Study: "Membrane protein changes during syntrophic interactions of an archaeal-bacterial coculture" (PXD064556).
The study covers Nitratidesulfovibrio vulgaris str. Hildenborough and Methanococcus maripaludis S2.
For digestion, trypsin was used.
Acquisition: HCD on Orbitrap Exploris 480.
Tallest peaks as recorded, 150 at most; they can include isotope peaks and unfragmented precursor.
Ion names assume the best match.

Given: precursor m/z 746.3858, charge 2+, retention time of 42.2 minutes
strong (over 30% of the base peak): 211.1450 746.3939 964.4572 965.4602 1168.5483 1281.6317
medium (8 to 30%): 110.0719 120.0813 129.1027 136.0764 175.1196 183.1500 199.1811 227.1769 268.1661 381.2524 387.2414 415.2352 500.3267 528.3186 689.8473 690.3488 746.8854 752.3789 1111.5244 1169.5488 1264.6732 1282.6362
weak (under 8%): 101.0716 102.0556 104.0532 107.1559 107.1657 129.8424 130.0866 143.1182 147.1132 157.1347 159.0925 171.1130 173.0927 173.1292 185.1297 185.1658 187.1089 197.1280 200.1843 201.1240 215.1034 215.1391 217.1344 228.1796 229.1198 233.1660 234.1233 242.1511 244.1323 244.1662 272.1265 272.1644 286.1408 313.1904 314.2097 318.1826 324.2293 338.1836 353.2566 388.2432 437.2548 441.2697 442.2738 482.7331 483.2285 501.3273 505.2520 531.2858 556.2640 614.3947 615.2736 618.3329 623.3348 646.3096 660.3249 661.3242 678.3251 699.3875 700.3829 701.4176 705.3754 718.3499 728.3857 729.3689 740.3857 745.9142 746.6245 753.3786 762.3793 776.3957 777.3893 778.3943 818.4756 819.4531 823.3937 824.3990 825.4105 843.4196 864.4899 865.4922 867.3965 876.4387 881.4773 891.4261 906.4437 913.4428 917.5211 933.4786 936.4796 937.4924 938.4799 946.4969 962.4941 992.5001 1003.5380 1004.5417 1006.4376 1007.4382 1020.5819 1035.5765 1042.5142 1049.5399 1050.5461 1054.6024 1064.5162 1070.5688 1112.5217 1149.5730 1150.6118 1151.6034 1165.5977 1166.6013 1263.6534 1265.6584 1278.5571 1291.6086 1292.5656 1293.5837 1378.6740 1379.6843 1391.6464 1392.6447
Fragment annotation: 102.06 -> immonium E | 120.08 -> immonium F | 136.08 -> immonium Y | 143.12 -> internal LG-CO | 159.09 -> immonium W | 171.11 -> internal LG | 175.12 -> y(1) | 183.15 -> a(2) | 211.15 -> b(2) | 268.17 -> internal PLG | 318.18 -> internal LGF | 324.23 -> b(3) | 338.18 -> y(2) | 353.26 -> a(4) | 381.25 -> b(4) | 415.24 -> internal PLGF | 437.25 -> y(3) | 482.73 -> y(7)^2 | 500.33 -> a(5) | 501.33 -> a(5)+i | 528.32 -> b(5) | 556.26 -> y(8)^2 | 623.33 -> y(4) | 689.85 -> y(11)^2 | 690.35 -> y(11)^2+i | 752.38 -> y(5) | 753.38 -> y(5)+i | 867.40 -> y(6) | 964.46 -> y(7) | 965.46 -> y(7)+i | 1111.52 -> y(8) | 1112.52 -> y(8)+i | 1168.55 -> y(9) | 1169.55 -> y(9)+i | 1281.63 -> y(10) | 1282.64 -> y(10)+i | 1378.67 -> y(11) | 1379.68 -> y(11)+i
Possible sequences:
- LPLGFPDEWVYR (prob. 99%)
Chemical formula: C73H102N16O18
Share of listed intensity explained: 53%
Backbone bonds with an ion: 11 of 11
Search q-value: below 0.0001
Taxon: Nitratidesulfovibrio vulgaris